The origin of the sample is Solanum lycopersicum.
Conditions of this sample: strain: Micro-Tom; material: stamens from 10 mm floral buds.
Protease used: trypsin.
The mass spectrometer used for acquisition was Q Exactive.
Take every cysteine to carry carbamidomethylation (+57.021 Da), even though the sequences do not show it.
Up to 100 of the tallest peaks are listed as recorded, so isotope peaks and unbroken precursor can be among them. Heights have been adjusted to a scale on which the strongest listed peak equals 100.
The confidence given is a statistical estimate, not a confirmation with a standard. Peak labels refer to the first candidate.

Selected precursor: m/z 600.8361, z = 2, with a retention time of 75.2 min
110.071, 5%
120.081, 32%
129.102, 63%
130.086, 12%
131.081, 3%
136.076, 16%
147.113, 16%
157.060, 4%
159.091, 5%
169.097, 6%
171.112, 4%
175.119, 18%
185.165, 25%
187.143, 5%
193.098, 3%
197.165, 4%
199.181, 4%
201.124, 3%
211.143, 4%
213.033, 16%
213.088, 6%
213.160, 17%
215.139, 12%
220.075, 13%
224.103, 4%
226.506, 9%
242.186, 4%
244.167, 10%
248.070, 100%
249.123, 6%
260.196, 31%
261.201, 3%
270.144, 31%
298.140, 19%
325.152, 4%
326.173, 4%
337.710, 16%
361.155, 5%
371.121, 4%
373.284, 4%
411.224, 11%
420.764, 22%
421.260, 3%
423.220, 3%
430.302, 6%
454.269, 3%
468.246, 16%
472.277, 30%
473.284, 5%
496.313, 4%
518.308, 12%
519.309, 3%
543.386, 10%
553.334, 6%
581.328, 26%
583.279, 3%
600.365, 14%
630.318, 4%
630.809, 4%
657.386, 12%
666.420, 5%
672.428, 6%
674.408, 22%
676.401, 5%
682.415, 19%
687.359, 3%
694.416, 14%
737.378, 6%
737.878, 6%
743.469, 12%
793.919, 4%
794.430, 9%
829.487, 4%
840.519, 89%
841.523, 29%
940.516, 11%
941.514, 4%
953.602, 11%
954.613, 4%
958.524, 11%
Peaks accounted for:
129.102	y1-H2O
130.086	y1-NH3
147.113	y1
220.075	a2
242.186	y2-H2O
248.070	b2
260.196	y2
261.201	y2 isotope
298.140	int. PAE
361.155	b3
373.284	y3
411.224	int. LPAE
420.764	y8++
430.302	y4
468.246	int. PAEIG
543.386	y5
581.328	int. PAEIGL
672.428	y6
743.469	y7
840.519	y8
841.523	y8 isotope
953.602	y9
954.613	y9 isotope
Candidates, best first:
- SCLPAEIGLLK - 99%
Molecular formula: C53H93N13O16S
Theoretical neutral mass: 1199.6584 Da
Matched intensity: 50%
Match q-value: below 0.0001
Protein's organism: Solanum lycopersicum
Precursor neutral mass: 1199.658 Da